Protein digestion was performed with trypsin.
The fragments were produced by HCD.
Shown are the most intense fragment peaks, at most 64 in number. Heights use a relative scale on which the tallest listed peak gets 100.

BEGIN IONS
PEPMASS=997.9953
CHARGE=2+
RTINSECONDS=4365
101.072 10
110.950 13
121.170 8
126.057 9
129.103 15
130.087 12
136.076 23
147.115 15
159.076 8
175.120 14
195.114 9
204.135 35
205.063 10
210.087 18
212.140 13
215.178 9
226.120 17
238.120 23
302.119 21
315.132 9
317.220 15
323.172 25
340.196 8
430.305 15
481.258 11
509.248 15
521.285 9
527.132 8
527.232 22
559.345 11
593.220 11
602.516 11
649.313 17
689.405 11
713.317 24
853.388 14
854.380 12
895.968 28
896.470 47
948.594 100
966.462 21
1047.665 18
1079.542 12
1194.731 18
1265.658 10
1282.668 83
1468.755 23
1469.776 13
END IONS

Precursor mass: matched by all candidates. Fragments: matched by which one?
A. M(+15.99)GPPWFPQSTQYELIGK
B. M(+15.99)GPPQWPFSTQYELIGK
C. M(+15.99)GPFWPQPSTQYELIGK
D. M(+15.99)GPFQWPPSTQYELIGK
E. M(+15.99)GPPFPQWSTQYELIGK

M(+15.99)GPPQWPFSTQYELIGK, candidate B.

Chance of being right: 0.99
Ion assignments: y11 at 1282.67; y15^2 iso1 at 896.47; y2 at 204.14; y15^2 at 895.97; PPQ internal at 323.17; b6 at 713.32; y12 at 1468.76; b3-CH4SO at 238.12; imm. Y at 136.08; b5 at 527.23; b3 at 302.12; b6-CH4SO at 649.31; y1-H2O at 129.10; y3 at 317.22; y4 at 430.31; y1 at 147.12; y1-NH3 at 130.09; y5 at 559.35; b2 at 205.06; imm. Q at 101.07; y11-NH3 at 1265.66